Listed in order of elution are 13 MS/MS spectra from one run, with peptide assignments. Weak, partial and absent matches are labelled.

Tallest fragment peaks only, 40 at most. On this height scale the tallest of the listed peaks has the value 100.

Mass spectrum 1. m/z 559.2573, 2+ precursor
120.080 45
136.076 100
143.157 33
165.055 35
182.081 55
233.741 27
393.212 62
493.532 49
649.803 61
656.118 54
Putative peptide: TYKEDEGLY
Chance of being right: 0.50
Matched peaks: 136.076 = imm Y, 182.081 = y1, 393.212 = b3

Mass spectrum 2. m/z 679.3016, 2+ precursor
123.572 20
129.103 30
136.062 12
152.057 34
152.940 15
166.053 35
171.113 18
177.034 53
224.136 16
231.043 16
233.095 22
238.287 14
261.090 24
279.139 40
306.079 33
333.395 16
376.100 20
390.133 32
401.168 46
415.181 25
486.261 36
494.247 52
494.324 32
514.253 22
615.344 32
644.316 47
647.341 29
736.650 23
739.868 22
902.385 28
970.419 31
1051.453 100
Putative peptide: unassigned

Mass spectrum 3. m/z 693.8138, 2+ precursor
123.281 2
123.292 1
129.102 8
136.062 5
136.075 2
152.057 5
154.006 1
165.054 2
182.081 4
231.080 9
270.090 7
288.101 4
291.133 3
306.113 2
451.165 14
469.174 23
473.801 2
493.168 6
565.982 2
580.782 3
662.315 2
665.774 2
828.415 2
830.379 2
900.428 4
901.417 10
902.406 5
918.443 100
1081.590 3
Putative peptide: no reliable match

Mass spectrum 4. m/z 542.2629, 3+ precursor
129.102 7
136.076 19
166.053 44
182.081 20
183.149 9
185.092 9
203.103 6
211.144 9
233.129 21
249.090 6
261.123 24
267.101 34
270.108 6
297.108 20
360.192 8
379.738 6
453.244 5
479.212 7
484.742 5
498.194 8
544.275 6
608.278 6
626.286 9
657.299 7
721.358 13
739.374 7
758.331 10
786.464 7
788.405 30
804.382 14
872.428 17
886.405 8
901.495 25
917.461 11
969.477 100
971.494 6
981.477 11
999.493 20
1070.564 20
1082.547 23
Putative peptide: not identified

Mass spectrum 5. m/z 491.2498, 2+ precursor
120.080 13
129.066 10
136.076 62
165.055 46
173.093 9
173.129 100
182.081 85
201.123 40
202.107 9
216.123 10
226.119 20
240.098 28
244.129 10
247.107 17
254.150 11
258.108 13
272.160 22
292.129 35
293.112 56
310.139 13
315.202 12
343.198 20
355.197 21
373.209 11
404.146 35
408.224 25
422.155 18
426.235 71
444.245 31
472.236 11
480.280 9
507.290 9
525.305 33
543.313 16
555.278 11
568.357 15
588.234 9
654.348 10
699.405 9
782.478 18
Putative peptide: TVATAVEQY
Chance of being right: 0.99
Calculated monoisotopic mass: 980.4815 Da
Bond coverage: 7 of 8
Residues whose order the peaks leave open: T1-V2
Matched peaks: 136.076 = imm Y, 173.093 = AT internal, 173.129 = a2, 182.081 = y1, 201.123 = b2, 226.119 = ATA-H2O internal, 240.098 = EQ-H2O internal, 244.129 = ATA internal, 254.150 = b3-H2O, 258.108 = EQ internal, 272.160 = b3, 292.129 = y2-H2O, 293.112 = y2-NH3, 310.139 = y2, 343.198 = VATA internal, 355.197 = b4-H2O, 373.209 = b4, 422.155 = y3-NH3, 426.235 = b5-H2O, 444.245 = b5, 525.305 = b6-H2O, 543.313 = b6, 654.348 = b7-H2O

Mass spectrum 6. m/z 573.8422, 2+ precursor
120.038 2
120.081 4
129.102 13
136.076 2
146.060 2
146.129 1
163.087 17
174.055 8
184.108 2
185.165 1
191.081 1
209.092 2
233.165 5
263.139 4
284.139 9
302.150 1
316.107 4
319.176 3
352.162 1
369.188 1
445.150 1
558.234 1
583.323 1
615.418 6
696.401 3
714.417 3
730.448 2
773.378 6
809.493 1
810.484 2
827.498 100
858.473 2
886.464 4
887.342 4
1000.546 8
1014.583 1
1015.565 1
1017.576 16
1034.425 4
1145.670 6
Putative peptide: RYPDRITLI
Chance of being right: 0.60
Matched peaks: 136.076 = imm Y, 369.188 = PDR internal, 583.323 = PDRIT internal, 615.418 = y5, 696.401 = PDRITL internal, 730.448 = y6, 809.493 = y7-H2O, 810.484 = y7-NH3, 827.498 = y7, 1015.565 = b8

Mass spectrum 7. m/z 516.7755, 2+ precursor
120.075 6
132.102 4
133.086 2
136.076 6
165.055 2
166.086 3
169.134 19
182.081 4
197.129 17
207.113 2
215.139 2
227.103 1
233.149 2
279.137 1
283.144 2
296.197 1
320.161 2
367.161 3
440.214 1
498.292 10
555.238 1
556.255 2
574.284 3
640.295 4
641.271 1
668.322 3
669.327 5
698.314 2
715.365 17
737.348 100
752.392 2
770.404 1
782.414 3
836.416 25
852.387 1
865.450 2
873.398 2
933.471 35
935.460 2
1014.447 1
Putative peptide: VPVEQVTNF
Chance of being right: 0.60
Matched peaks: 166.086 = y1, 169.134 = a2, 197.129 = b2, 296.197 = b3, 737.348 = y6, 836.416 = y7, 933.471 = y8

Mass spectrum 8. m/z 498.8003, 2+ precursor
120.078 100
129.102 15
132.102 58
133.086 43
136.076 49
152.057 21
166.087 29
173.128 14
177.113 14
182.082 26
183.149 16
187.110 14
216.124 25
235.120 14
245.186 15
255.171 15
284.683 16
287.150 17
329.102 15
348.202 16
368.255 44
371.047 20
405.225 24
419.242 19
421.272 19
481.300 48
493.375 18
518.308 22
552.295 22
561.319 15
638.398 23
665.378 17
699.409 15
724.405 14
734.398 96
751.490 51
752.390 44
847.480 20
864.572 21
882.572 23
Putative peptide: IPHAVFSLL
Chance of being right: 0.98
Calculated monoisotopic mass: 995.5804 Da
Bond coverage: 6 of 8
Residues whose order the peaks leave open: I1-H3
Matched peaks: 120.078 = imm F, 132.102 = y1, 183.149 = a2, 245.186 = y2, 348.202 = b3, 405.225 = PHAV internal, 419.242 = b4, 518.308 = b5, 552.295 = PHAVF internal, 665.378 = b6, 734.398 = b7-H2O, 847.480 = b8-H2O

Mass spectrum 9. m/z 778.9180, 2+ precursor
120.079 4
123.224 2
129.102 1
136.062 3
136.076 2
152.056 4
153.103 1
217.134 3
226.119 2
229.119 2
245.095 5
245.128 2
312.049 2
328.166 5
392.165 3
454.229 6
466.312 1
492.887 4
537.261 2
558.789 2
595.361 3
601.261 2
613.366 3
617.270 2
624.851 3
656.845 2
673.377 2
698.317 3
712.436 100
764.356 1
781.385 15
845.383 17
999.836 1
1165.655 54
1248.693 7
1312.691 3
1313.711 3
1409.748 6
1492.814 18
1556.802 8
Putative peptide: FPM(+15.99)PQLDPRVLEV
Chance of being right: 0.90
Calculated monoisotopic mass: 1555.8069 Da
Bond coverage: 5 of 12
Residues whose order the peaks leave open: P4-Q5, L6-D7, P8-V13
Matched peaks: 120.079 = imm F, 217.134 = a2, 226.119 = PQ internal, 229.119 = y2-H2O, 245.095 = PM(+15.99) internal, 245.128 = b2, 328.166 = b3-CH4SO, 392.165 = b3, 454.229 = PQLD internal, 466.312 = PRVL internal, 617.270 = b5, 624.851 = y11-CH4SO^2+, 656.845 = y11^2+, 698.317 = PM(+15.99)PQLD internal, 712.436 = y6, 781.385 = b7-CH4SO, 845.383 = b7, 1165.655 = y10, 1248.693 = y11-CH4SO, 1312.691 = y11, 1409.748 = y12, 1556.802 = parent

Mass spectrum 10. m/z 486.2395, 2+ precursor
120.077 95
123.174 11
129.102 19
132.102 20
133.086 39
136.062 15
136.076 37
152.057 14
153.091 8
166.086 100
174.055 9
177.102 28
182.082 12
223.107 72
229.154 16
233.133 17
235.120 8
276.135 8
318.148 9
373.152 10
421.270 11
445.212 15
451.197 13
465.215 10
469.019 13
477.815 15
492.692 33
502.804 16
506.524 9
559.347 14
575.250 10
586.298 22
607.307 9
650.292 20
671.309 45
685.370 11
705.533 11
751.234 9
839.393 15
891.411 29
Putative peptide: unidentified

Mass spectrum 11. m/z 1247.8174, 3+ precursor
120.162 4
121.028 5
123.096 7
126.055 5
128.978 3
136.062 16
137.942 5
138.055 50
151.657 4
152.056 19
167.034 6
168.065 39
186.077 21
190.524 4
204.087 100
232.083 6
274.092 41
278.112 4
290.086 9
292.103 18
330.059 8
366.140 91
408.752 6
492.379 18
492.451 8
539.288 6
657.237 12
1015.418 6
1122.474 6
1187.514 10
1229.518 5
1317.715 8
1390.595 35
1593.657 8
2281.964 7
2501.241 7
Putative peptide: unidentified

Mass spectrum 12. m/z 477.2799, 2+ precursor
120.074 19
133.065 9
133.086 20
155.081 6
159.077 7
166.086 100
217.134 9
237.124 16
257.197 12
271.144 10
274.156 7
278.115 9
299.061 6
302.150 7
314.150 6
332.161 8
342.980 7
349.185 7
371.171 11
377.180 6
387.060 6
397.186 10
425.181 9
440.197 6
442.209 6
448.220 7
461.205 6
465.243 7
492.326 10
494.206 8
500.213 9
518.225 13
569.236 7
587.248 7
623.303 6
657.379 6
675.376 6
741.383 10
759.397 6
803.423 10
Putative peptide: SAAFAVKLF
Chance of being right: 0.75
Matched peaks: 159.077 = b2, 166.086 = y1, 349.185 = a4, 377.180 = b4, 448.220 = b5, 657.379 = b7-H2O, 675.376 = b7

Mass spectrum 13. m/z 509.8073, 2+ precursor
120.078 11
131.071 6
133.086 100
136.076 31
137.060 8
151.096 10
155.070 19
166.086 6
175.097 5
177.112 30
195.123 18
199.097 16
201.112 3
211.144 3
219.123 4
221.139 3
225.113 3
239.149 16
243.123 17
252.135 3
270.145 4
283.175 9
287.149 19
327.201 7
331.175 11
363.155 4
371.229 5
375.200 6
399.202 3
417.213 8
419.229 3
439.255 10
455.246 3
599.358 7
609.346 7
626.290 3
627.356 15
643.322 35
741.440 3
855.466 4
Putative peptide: PATPIFFIL
Chance of being right: 0.30
Matched peaks: 252.135 = b3-H2O, 270.145 = b3, 599.358 = a6, 609.346 = b6-H2O, 627.356 = b6

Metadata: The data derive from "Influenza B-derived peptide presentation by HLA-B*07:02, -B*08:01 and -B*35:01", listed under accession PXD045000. Sample: Homo sapiens. Cryomilled cell lysis, HLA-I immunoaffinity purification with W6/32, acid elution, RP-HPLC fractionation pooled into 9 pools, iRT peptides spiked; DDA LC-MS/MS on Q Exactive Plus. Experimental condition: strain: C1R.B*35:01; material: B-lymphoblastoid cells; genotype: transfected with HLA-B*35:01; treatment: uninfected; extract: HLA class I peptides immunopurified with W6/32 antibody; fraction: pool 2. Protease digestion: not performed.